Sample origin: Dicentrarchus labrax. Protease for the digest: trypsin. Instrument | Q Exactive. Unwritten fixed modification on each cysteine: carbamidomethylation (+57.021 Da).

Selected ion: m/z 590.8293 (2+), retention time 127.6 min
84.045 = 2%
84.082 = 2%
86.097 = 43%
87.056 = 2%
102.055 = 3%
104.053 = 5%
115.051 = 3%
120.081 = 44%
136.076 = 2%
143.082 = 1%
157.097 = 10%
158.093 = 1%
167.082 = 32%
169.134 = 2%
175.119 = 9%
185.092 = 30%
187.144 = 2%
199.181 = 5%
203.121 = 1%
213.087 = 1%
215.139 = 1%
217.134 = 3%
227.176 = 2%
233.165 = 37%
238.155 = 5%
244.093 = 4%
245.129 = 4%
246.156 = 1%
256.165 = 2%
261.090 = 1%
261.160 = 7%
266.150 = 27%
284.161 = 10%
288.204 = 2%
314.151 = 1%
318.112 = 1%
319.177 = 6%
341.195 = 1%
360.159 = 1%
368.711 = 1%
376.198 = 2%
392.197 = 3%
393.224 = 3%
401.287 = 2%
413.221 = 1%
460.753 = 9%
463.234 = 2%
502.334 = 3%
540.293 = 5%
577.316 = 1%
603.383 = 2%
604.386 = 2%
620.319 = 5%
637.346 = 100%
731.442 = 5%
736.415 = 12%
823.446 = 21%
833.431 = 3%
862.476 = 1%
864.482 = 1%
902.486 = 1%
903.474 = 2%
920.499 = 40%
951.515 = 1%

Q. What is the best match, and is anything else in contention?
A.
  LFPSVPFFAR: 99%

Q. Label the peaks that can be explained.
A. 86.097 -> immonium L/I | 120.081 -> immonium F | 157.097 -> internal PS-CO | 158.093 -> y1-NH3 | 167.082 -> internal PS-H2O | 175.119 -> y1 | 185.092 -> internal PS | 217.134 -> internal FP-CO | 233.165 -> a2 | 245.129 -> internal FP | 246.156 -> y2 | 261.160 -> b2 | 266.150 -> internal PSV-H2O | 284.161 -> internal PSV | 319.177 -> y5++ | 368.711 -> y6++ | 376.198 -> y3-NH3 | 392.197 -> internal PFF | 393.224 -> y3 | 460.753 -> y8++ | 463.234 -> internal PFFA | 540.293 -> y4 | 620.319 -> y5-NH3 | 637.346 -> y5 | 736.415 -> y6 | 823.446 -> y7 | 902.486 -> y8-H2O | 903.474 -> y8-NH3 | 920.499 -> y8

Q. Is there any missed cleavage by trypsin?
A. None.